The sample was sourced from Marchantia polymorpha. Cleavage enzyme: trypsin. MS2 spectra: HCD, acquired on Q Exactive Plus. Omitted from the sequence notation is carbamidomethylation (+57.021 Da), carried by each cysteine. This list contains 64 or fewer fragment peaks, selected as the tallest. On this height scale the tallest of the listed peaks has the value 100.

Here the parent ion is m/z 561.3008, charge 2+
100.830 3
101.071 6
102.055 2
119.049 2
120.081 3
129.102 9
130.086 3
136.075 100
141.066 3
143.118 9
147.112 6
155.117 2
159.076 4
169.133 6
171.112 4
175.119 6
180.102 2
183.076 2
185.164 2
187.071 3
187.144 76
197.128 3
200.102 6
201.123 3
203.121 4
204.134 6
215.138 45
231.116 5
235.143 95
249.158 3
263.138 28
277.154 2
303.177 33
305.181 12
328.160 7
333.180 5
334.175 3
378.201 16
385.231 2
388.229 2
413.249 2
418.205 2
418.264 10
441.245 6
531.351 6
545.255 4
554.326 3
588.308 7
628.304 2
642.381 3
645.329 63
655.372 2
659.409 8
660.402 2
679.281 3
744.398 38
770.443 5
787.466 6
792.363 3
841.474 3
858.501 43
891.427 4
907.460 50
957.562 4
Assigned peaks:
- 101.071: immonium Q
- 136.075: immonium Y
- 143.118: GL-CO internal
- 171.112: GL internal
- 175.119: y1
- 187.144: a2
- 197.128: b2-H2O
- 215.138: b2
- 249.158: LY-CO internal
- 277.154: LY internal
- 303.177: y2
- 378.201: b3
- 418.205: y3
- 588.308: y5
- 628.304: y6-NH3
- 645.329: y6
- 744.398: y7
- 907.460: y8
ID: TLYVGGLDQR
Est. probability: 0.99
Monoisotopic mass: 1120.5877 Da; Error: -0.6 ppm; Explained intensity: 57%; Cleavages seen: 7 of 9; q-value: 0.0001; Observed mass: 1120.587 Da
Further peaks fit a co-eluting peptide: YVAQQILTGK [z=2] - y1 147.112, y2 204.134, b2 263.138, y3 305.181, b3 334.175, y4 418.264, y5 531.351, y6 659.409, y7 787.466, y8 858.501